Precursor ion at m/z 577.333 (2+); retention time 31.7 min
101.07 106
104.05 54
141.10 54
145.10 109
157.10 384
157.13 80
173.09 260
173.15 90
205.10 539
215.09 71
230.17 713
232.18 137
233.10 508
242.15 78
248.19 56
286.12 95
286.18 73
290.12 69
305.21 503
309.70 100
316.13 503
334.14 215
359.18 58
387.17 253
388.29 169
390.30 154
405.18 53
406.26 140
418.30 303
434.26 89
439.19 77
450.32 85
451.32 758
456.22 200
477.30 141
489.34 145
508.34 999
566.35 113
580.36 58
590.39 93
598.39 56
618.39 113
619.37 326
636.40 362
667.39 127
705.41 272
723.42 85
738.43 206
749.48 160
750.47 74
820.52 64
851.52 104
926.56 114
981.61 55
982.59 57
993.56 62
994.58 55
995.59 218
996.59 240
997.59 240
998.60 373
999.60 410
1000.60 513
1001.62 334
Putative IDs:
- TMTALQGK[TMTpro] (prob. 0.99)
Modified residues: a TMTpro tag on K8
Calculated mass: 1152.6497 Da
Intensity explained: 43%
Cleavages seen: 6 of 7
Observed mass: 1152.651 Da
Order not fixed by the main ion series: T1-M2
Annotation:
| m/z | ion |
|---|---|
| 101.07 | imm. Q |
| 104.05 | imm. M |
| 205.10 | a2 |
| 215.09 | b2-H2O |
| 233.10 | b2 |
| 286.18 | internal-TAL |
| 305.21 | tag ion |
| 316.13 | b3-H2O |
| 334.14 | b3 |
| 387.17 | b4-H2O |
| 405.18 | b4 |
| 451.32 | y1 |
| 508.34 | y2 |
| 618.39 | y3-H2O |
| 619.37 | y3-NH3 |
| 636.40 | y3 |
| 749.48 | y4 |
| 820.52 | y5 |

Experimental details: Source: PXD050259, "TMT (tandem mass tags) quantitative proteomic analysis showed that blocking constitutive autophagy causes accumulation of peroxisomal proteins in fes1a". Sample origin: Arabidopsis thaliana. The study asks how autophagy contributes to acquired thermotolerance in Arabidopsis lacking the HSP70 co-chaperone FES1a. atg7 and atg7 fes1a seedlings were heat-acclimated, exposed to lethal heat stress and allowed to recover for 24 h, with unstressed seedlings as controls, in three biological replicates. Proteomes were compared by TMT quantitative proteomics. Experimental condition: material: seedlings; medium: MS solid medium. Proteins were digested with trypsin. For these measurements the instrument was Q Exactive HF and fragmentation was done by HCD.